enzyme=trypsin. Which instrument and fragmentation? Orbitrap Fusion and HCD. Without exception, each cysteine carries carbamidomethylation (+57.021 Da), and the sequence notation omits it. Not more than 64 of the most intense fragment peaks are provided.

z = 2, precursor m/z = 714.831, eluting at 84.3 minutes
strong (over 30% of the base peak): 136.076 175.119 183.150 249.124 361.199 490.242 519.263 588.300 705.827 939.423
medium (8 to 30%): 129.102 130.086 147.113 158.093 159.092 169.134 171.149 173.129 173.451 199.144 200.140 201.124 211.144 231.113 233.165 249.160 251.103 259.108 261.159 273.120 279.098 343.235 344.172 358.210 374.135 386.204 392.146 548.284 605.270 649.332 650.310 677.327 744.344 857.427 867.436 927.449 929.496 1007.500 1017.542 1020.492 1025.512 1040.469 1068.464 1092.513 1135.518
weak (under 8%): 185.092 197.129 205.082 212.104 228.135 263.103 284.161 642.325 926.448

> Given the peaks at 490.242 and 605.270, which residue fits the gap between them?
A residue mass of 115.027, that of aspartate (D), matches the observed gap of 115.028.

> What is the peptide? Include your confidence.
- EFDYLRDEWR, 99%

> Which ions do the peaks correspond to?
361.199 is y2 | 519.263 is y7^2+ | 136.076 is imm Y | 175.119 is y1 | 249.124 is a2 | 490.242 is y3 | 939.423 is b7 | 705.827 is p-H2O^2+ | 1068.464 is b8 | 1040.469 is a8 | 857.427 is y6-NH3 | 744.344 is y5-NH3 | 605.270 is y4 | 374.135 is b3-H2O | 1135.518 is y8-NH3 | 1020.492 is y7-NH3 | 159.092 is imm W | 251.103 is int DY-CO | 259.108 is b2-H2O | 650.310 is y9^2+ | 158.093 is y1-NH3 | 392.146 is b3 | 344.172 is y2-NH3 | 279.098 is int DY | 548.284 is int DYLR | 263.103 is int FD

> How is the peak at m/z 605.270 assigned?
The peak at m/z 605.270 is y4: the last 4 residues (DEWR), charge 1+.

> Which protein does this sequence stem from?
Autotransporter beta-domain protein (HMPREF0397_1159, D5RD74), residues 2043 to 2052.

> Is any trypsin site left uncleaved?
1, on the C-terminal side of R6.